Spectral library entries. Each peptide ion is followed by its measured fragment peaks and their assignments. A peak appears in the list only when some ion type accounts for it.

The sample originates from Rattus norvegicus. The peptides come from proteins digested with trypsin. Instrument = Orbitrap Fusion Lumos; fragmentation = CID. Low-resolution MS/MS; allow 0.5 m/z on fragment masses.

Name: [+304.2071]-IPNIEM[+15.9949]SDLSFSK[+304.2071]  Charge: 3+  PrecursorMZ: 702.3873
418.4:5190 [b1]  419.3:522 [b1 isotope]  451.4:6127 [y1]  452.4:1056 [y1 isotope]  509.9:1305 [b6^2]  538.4:8881 [y2]  539.4:1446 [y2 isotope]  553.4:526 [b7^2]
610.8:3808 [b8^2]  629.4:485 [b3]  658.6:906 [b9-18^2]  667.6:9999 [b9^2]  685.4:4360 [y3]  686.6:1247 [y3 isotope]  711.1:1367 [b10^2]  742.5:1359 [b4]
743.5:362 [b4 isotope]  754.5:756 [y4-18]  772.5:3073 [y4]  773.5:737 [y4 isotope]  775.6:7660 [b11-18^2]  784.6:420 [b11^2]  828.2:5483 [b12^2]  871.6:2429 [b5]
872.7:571 [b5 isotope]  885.5:382 [y5]  1018.6:522 [b6]  1220.6:740 [b8]
Confidence: near certain, 99%